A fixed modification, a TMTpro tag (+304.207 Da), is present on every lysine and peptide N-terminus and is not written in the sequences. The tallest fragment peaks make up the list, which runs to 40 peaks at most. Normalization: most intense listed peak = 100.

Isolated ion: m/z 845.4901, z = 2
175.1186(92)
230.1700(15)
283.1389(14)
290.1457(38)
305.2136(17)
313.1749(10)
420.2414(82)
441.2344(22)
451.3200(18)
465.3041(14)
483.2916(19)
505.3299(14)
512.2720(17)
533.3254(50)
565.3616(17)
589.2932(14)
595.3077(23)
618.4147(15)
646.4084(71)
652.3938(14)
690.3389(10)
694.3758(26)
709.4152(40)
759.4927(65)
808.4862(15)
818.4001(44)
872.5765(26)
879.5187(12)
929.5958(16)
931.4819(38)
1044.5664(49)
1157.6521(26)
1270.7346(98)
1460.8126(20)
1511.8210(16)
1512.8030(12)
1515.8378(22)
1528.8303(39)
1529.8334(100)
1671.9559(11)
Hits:
1) DLILLGATAVEDR (confidence 0.99)
Elemental formula: C68[13C]7H129N17[15N]2O24
Calculated mass: 1688.9633 Da
Source protein: Phospholipid-transporting ATPase IF (Atp11b, Q6DFW5)
Protein's organism: Mus musculus
Precursor neutral mass: 1688.966 Da
Labelled peaks:
175.12 y1
290.15 y2
589.29 y5
690.34 y6
818.40 y8
931.48 y9
1044.57 y10
1157.65 y11
1270.73 y12
420.24 b1
533.33 b2
646.41 b3
759.49 b4
872.58 b5
929.60 b6
505.33 a2
618.41 a3
305.21 cleaved tag

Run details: In terms of species, the sample is from Mus musculus. Experimental condition: strain: C57BL/6J; genotype: wild type; mixed in run: ages 6, 15, 24 and 30 months. Peptides were generated by digestion with trypsin. Instrument of acquisition: Orbitrap Fusion Lumos.